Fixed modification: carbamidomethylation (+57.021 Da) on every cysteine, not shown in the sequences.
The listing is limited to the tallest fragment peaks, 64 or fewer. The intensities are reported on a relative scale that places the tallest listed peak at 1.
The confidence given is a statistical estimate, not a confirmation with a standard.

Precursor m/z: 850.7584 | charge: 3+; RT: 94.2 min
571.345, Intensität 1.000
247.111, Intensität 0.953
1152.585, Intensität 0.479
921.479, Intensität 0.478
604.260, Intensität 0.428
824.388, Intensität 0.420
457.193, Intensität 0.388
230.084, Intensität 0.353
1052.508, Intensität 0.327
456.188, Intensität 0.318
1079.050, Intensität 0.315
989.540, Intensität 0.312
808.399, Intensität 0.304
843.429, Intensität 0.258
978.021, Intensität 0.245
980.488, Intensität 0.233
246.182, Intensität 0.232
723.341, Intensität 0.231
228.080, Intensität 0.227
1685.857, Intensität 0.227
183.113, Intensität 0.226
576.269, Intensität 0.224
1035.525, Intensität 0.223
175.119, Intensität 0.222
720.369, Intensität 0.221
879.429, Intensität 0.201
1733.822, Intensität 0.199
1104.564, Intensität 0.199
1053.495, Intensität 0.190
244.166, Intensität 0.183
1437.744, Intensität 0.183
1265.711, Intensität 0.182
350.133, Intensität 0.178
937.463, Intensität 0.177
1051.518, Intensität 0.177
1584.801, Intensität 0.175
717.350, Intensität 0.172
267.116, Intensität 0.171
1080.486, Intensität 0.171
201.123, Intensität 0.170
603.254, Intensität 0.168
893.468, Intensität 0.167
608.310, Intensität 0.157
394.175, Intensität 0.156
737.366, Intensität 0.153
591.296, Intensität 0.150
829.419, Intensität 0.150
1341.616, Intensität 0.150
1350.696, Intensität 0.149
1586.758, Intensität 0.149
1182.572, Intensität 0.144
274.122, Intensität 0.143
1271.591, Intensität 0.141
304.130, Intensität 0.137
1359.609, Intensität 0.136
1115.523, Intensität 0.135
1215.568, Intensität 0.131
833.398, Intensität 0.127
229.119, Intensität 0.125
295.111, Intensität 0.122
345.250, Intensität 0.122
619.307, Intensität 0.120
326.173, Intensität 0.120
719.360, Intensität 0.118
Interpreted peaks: y2+ 246.182 | y3+ 345.250 | y5+ 571.345 | y8+ 989.540 | y9+ 1104.564 | y11+ 1350.696 | y12+ 1437.744 | y12++ 719.360 | y13+ 1584.801 | y14+ 1685.857 | y14++ 843.429 | y16++ 921.479 | y17++ 978.021 | y18++ 1035.525 | y19++ 1079.050 | y20++ 1152.585 | b2+ 247.111 | b3+ 394.175 | b2-CH4SO+ 183.113 | b11-H2O+ 1182.572 | p-CH4SO+++ 829.419 | internal PEV 326.173 | internal FSD 350.133
Suggested sequence: VM[Oxidation]FSDLGVTFSFVDFRDPEVVK 99%
Modifications: oxidation on M2
Formula: C118H176N26O35S
Calculated monoisotopic mass: 2549.2512 Da
Share of listed intensity explained: 44%
Cleavages seen: 14 of 21
Organism: Ectocarpus siliculosus
Measured neutral mass: 2549.253 Da
Order taken from the database: V1-M2, G7-V8, F12-V13, F15-D17, P18-E19, V21-K22

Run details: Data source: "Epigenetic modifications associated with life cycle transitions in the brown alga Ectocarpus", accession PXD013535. The sample comes from Ectocarpus siliculosus. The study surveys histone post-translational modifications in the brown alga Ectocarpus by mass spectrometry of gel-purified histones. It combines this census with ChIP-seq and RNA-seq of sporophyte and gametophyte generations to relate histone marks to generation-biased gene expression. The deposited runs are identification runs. Experimental condition: strain: Ec32; material: histones from isolated nuclei; extract: acid-extracted histones, SDS-PAGE gel band, protease digest. The sample was digested using trypsin. Precursors were fragmented using HCD; instrument: Q Exactive HF-X.